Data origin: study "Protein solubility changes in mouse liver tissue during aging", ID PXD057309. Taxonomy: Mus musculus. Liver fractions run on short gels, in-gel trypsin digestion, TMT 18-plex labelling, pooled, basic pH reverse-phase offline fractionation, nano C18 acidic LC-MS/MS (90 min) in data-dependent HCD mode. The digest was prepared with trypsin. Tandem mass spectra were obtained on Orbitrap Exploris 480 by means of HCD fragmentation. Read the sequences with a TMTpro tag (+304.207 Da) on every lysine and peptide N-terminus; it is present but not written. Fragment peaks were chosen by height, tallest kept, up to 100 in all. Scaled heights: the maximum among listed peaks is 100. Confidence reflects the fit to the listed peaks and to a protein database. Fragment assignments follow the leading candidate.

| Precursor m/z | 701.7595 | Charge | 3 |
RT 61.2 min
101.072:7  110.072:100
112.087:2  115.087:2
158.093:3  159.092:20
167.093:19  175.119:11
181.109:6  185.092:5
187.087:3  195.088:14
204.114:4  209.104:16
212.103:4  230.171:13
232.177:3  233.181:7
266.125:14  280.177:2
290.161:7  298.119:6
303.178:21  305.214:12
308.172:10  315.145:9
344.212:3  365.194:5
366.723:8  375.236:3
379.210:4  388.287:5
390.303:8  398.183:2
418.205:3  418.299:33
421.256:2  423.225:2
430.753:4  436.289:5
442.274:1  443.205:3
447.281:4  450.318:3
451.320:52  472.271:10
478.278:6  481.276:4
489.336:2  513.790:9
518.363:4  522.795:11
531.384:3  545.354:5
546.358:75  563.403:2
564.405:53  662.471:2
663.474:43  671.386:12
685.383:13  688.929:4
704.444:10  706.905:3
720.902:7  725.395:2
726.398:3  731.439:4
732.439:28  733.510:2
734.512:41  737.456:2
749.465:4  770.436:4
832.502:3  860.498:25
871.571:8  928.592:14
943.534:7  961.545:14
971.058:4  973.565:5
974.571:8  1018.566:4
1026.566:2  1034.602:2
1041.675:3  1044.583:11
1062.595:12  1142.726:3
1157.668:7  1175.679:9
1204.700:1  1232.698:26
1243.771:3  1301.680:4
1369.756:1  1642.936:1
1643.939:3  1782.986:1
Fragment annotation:
101.072  immonium Q
110.072  immonium H
159.092  immonium W
167.093  internal-GH-28
181.109  internal-HA-28
195.088  internal-GH
209.104  internal-HA
266.125  internal-GHA
305.214  intact tag
308.172  internal-LGH
315.145  internal-QW
365.194  internal-GHAV
379.210  internal-LGHA
390.303  a1
418.299  b1
421.256  internal-HAVL
436.289  y5(2+)
443.205  internal-QWQ
451.320  y1
518.363  a2
546.358  b2
564.405  y2
663.474  y3
685.383  b9(2+)
704.444  a3
720.902  b10(2+)
732.439  b3
734.512  y4
770.436  b11(2+)
832.502  a4
860.498  b4
871.571  y5
928.592  y6
943.534  b5-18
961.545  b5
1034.602  a6
1041.675  y7
1044.583  b6-18
1062.595  b6
1142.726  y8
1157.668  b7-18
1175.679  b7
1204.700  a8
1232.698  b8
1243.771  y9
1369.756  b9
Peptide call: LQWQTTLGHAVLK
Estimated probability: 0.99
Modifications: only the fixed ones
Molecular formula: C85[13C]14H161N21[15N]4O24
Share of listed intensity explained: 75%
Bonds covered: 12 of 12
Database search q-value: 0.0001
Organism: Mus musculus
Precursor neutral mass: 2102.257 Da
Order not fixed by the main ion series: none